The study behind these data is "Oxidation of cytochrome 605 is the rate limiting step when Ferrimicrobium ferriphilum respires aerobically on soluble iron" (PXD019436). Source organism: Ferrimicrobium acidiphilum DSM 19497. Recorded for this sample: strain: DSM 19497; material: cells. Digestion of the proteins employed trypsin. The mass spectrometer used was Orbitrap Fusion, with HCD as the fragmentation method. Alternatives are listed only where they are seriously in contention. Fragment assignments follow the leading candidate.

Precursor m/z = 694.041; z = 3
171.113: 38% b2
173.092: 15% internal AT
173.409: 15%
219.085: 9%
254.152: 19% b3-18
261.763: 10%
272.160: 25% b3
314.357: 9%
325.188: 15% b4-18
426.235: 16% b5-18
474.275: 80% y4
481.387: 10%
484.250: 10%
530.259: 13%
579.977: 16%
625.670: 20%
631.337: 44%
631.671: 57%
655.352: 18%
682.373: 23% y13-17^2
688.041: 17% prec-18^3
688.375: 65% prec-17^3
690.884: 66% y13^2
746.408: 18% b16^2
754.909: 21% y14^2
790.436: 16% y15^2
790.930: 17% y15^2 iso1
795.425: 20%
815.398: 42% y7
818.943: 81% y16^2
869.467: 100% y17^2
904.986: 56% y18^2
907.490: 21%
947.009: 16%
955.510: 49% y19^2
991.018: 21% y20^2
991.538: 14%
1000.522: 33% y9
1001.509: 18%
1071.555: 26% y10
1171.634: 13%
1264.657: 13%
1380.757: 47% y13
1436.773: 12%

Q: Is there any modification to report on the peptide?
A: None to report.

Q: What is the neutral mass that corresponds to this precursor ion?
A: Neutral mass = 3 × (m/z − 1.00728) = 2079.101 Da.

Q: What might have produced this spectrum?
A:
- VATATGAQPIVAGKPEDPMVK (prob. 0.99)

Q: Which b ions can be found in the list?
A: b2, b3 and b16.

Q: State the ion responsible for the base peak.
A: That peak, m/z 869.467, is y17^2: the last 17 residues (TGAQPIVAGKPEDPMVK), charge 2+.